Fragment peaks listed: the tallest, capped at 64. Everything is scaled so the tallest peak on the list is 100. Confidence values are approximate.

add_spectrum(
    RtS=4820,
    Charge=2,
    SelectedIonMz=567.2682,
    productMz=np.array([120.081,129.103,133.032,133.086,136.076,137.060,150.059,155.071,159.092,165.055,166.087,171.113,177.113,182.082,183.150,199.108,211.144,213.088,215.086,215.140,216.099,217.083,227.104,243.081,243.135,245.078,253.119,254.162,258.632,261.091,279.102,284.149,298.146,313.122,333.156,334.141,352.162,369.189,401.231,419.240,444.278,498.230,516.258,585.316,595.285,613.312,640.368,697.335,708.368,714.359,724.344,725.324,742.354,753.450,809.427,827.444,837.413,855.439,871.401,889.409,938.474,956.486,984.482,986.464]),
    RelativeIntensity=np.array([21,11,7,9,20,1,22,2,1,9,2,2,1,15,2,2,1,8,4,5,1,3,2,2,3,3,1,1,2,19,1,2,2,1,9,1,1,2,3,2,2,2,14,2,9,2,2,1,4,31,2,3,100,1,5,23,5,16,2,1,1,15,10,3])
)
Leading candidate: FPRDPEIEM (almost certain, 99%)
Modifications: none | Formula: C50H76N12O16S | Explained intensity: 71% | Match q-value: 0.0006 | Protein match: Vascular cell adhesion protein 1 (VCAM1, P19320) | Protein positions: 403-411 | Stretches of unproven order: none
Marked peaks: 120.081 is immonium F | 150.059 is y1 | 199.108 is internal PE-CO | 213.088 is internal DP | 215.140 is internal EI-CO | 227.104 is internal PE | 243.135 is internal EI | 254.162 is internal PR | 258.632 is b4^2+ | 261.091 is y2-H2O | 279.102 is y2 | 369.189 is internal PRD | 401.231 is b3 | 498.230 is internal RDPE | 516.258 is b4 | 585.316 is a5 | 595.285 is internal PRDPE | 613.312 is b5 | 708.368 is internal PRDPEI | 714.359 is a6 | 724.344 is b6-H2O | 725.324 is b6-NH3 | 742.354 is b6 | 827.444 is a7 | 855.439 is b7 | 871.401 is y7-H2O | 889.409 is y7 | 956.486 is a8 | 984.482 is b8 | 986.464 is y8

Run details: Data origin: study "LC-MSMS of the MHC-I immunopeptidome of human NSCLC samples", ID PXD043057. Sample from Homo sapiens. Recorded for this sample: material: lung tumor tissue; clinical group: non-small cell lung carcinoma; extract: MHC class I immunoprecipitation (W6/32), eluted peptides. Sample preparation did not include digestion with a protease. Recorded on orbitrap.